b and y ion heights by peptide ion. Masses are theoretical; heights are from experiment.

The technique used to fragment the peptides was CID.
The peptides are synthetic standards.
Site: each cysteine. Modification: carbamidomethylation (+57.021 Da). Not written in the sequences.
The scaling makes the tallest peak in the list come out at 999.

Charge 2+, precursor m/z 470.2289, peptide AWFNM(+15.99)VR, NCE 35
175.119 30 y1
258.124 430 b2
274.187 60 y2
341.671 30 y5++
405.192 70 b3
421.223 20 y3
434.710 80 y6++
535.266 170 y4
666.270 40 b5
682.334 999 y5
765.339 30 b6

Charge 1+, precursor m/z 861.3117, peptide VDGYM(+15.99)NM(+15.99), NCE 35
280.096 200 y2
427.132 829 y3
435.187 30 b4
582.223 629 b5
590.195 290 y4
647.216 929 y5
696.266 999 b6
762.243 589 y6

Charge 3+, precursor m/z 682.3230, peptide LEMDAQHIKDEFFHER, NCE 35
243.134 50 b2
432.704 20 y6++
441.220 40 y3
489.201 20 b4
490.217 10 y7++
533.771 30 b9++
554.265 60 y8++
560.238 30 b5
588.289 60 y4
591.285 30 b10++
610.807 40 y9++
655.806 50 b11++
729.340 20 b12++
735.357 50 y5
743.365 20 y11++
778.884 170 y12++
802.874 20 b13++
825.356 20 b7
836.397 200 y13++
864.400 40 y6
871.404 20 b14++
901.918 999 y14++
935.925 30 b15++
938.440 30 b8
966.439 180 y15++
979.427 40 y7
1107.522 30 y8
1181.562 10 b10

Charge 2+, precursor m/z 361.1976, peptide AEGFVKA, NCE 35
201.087 480 b2
218.150 50 y2
258.108 30 b3
317.218 160 y3
325.679 20 y6++
405.177 40 b4
464.287 40 y4
504.245 50 b5
521.308 999 y5
632.340 70 b6
650.351 20 y6

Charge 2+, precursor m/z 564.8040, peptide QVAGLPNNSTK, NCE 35
228.134 54 b2
282.143 54 y5++
299.171 18 b3
451.241 73 y9++
469.277 91 b5
660.331 999 y6
773.415 36 y7
830.437 73 y8
901.474 200 y9

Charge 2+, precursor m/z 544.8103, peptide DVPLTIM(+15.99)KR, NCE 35
175.119 31 y1
215.103 10 b2
312.155 10 b3
389.236 10 y6++
437.763 999 y7++
450.249 20 y3
487.297 153 y8++
526.287 51 b5
563.333 31 y4
664.381 82 y5
777.465 20 y6
786.407 10 b7
874.518 71 y7

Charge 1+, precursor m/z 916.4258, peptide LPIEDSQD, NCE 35
324.228 50 b3
349.135 60 y3
453.271 310 b4
464.162 10 y4
568.298 769 b5
593.205 200 y5
655.330 330 b6
706.289 40 y6
783.388 999 b7
803.342 320 y7

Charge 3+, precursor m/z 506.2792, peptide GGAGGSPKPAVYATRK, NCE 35
186.087 30 b3
238.153 30 y4++
243.109 30 b4
300.130 30 b5
303.214 10 y2
319.685 210 y5++
369.219 210 y6++
387.162 30 b6
390.704 30 b10++
404.262 120 y3
404.737 30 y7++
440.238 70 b11++
453.264 70 y8++
475.299 280 y4
484.215 20 b7
517.311 30 y9++
521.769 20 b12++
557.288 30 b13++
565.838 569 y10++
609.354 220 y11++
612.310 10 b8
638.362 759 y5
666.375 999 y13++
685.862 80 b15++
701.894 80 y14++
737.430 30 y6
780.400 90 b10
808.468 10 y7
879.468 170 b11
905.520 60 y8
1042.532 10 b12

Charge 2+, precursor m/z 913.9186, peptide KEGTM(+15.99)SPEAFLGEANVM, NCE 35
416.214 10 b4
434.207 20 y4
547.745 20 b10++
563.249 40 y5
604.287 10 b11++
620.271 50 y6
632.798 30 b12++
650.281 60 b6
697.319 30 b13++
732.837 40 b14++
733.355 100 y7
747.334 20 b7
789.859 200 b15++
839.393 999 b16++
876.377 50 b8
880.423 70 y8
947.414 100 b9
951.460 30 y9
1080.503 40 y10
1094.482 120 b10
1177.556 70 y11
1207.566 180 b11
1264.588 50 y12
1393.630 70 b13
1464.667 50 b14
1569.692 10 y15

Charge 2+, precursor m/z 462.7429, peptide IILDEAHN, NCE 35
227.175 350 b2
340.259 50 b3
341.157 40 y3
349.659 20 y6++
406.201 20 y7++
455.286 20 b4
470.199 20 y4
584.329 10 b5
585.226 150 y5
698.310 999 y6
811.394 30 y7

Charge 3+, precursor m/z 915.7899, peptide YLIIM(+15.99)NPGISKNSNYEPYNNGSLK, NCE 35
277.155 70 b2
316.672 10 y6++
347.229 10 y3
390.239 120 b3
398.203 30 y7++
404.250 30 y4
446.730 100 y8++
503.323 70 b4
511.251 20 y9++
518.293 40 y5
592.783 40 y10++
632.336 50 y6
650.358 100 b5
680.868 40 b12++
693.320 40 y12++
724.384 90 b13++
750.342 60 y13++
764.401 150 b6
781.406 150 b14++
795.400 60 y7
814.389 140 y14++
857.905 430 y15++
861.454 100 b7
862.937 240 b15++
892.452 949 y8
927.459 60 b16++
942.958 50 y17++
991.484 569 y18++
1021.495 240 y9
1031.559 140 b9
1048.506 500 y19++
1057.517 30 b18++
1114.538 20 b19++
1118.591 60 b10
1122.024 639 y20++
1171.560 90 b20++
1178.566 999 y21++
1184.558 160 y10
1235.108 579 y22++
1243.586 40 b22++
1246.686 30 b11
1291.650 60 y23++
1298.601 70 y11
1300.129 70 b23++
1360.729 30 b12
1385.633 40 y12
1447.761 30 b13
1499.676 20 y13
1561.804 10 b14

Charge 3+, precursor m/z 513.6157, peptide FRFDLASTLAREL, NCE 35
301.187 40 y5++
351.711 40 y6++
375.700 80 b6++
395.227 80 y7++
417.246 160 y3
419.216 80 b7++
469.740 200 b8++
487.287 40 y9++
488.283 999 y4
526.282 480 b9++
561.801 200 b10++
601.367 160 y5
639.851 160 b11++
704.373 440 b12++
750.393 80 b6
938.473 40 b8